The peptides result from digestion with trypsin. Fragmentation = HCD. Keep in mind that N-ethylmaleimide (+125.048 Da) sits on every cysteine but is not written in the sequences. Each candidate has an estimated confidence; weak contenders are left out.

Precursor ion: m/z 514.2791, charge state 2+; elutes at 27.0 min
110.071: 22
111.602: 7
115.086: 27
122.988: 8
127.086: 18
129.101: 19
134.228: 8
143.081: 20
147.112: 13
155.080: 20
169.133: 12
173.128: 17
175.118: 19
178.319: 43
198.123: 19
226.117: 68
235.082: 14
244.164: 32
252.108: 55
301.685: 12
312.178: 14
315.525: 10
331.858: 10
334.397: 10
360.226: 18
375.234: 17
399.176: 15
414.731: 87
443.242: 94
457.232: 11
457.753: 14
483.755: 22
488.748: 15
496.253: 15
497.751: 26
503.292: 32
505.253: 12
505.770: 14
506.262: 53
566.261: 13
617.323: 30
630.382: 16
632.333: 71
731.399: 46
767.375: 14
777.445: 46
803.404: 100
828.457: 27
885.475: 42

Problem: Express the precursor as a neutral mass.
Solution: Neutral mass = 2 × (m/z − 1.00728) = 1026.544 Da.

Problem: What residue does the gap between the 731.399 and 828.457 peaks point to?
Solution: Delta = 97.058; match: proline (P) (residue mass 97.053).

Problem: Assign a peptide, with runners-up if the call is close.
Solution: AAGPVEQSIR (confidence 0.99)

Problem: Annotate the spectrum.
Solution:
115.086	a2
143.081	b2
175.118	y1
226.117	internal-AGP
375.234	y3
414.731	y7^2
443.242	y8^2
503.292	y4
505.770	precursor-NH3^2
632.333	y5
731.399	y6
828.457	y7
885.475	y8